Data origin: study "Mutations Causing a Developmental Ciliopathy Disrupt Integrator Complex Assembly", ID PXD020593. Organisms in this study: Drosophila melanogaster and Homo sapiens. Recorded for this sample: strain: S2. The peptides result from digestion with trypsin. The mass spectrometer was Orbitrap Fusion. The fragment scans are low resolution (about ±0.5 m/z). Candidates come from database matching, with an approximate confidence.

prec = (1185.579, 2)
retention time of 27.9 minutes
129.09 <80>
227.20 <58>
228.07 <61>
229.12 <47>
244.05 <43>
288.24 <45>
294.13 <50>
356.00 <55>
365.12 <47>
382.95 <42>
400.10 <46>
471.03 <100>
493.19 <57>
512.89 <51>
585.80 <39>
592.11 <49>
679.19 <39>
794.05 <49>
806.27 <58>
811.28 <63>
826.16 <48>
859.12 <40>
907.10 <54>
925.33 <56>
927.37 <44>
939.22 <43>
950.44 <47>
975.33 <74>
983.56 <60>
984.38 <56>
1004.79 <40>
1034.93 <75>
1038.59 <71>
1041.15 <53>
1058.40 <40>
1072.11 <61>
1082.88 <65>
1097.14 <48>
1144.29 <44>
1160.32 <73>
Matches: {"VKQDPQDYGLADDVFSVQAFK": "99%"}
Mods: none; Chemical formula: C107H160N26O35; Monoisotopic mass: 2369.1539 Da; Matched intensity: 36%; Backbone bonds with an ion: 12 of 20; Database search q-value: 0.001; Source protein: DNA-directed RNA polymerases I and III subunit RPAC1 (Polr1C, Q9VMX3); Residues: 18-38
Assignments: 294.13 [y2], 365.12 [y3], 493.19 [y4], 592.11 [y5], 679.19 [y6], 826.16 [y7], 925.33 [y8], 950.44 [y17²⁺], 1072.11 [y19²⁺], 228.07 [b2], 356.00 [b3], 471.03 [b4], 811.28 [b7], 1144.29 [b10]